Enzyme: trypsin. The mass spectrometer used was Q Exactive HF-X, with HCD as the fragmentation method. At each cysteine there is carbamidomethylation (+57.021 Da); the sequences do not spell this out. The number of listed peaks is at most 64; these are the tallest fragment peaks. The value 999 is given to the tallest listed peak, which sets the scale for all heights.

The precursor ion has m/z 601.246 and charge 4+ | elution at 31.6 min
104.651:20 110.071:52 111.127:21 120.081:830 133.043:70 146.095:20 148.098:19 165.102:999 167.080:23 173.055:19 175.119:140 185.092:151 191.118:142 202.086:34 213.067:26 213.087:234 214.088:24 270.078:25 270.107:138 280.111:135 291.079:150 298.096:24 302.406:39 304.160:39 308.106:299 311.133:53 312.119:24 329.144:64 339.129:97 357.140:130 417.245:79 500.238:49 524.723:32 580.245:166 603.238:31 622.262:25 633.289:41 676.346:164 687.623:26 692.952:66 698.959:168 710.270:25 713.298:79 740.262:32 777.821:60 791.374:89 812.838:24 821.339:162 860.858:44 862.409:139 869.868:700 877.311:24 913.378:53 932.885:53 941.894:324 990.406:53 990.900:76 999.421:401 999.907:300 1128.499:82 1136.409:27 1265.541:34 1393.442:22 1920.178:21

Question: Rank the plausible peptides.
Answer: FCPDGSPSECHEHADCVLER
Posterior probability: 99%
Alternatives: none close

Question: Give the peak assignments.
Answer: 110.071: immonium H, 120.081: immonium F, 133.043: immonium C(cam), 167.080: SP-18 internal, 173.055: DG internal, 175.119: y1, 185.092: SP internal, 213.087: PD internal, 214.088: PD internal 13C, 270.107: PDG internal, 280.111: a2, 298.096: CH internal, 304.160: y2, 308.106: b2, 329.144: GSPS internal, 357.140: PDGS internal, 417.245: y3, 500.238: y8^2+, 580.245: y14^3+, 633.289: y10^2+, 676.346: y5, 698.959: y18^3+, 713.298: y11^2+, 740.262: PSECHE internal, 777.821: y12^2+, 791.374: y6, 821.339: y13^2+, 860.858: y14-18^2+, 862.409: y7, 869.868: y14^2+, 913.378: y15^2+, 932.885: y16-18^2+, 941.894: y16^2+, 990.406: y17-18^2+, 990.900: y17-17^2+, 1128.499: y9

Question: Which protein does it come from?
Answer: Cartilage oligomeric matrix protein (COMP, P49747), residues 228 to 247.

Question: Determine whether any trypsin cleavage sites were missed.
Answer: The peptide contains none.

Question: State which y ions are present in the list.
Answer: y1, y2, y3, y5, y6, y7, y8, y9, y10, y11, y12, y13, y14, y15, y16 and y18.

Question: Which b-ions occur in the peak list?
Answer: b2.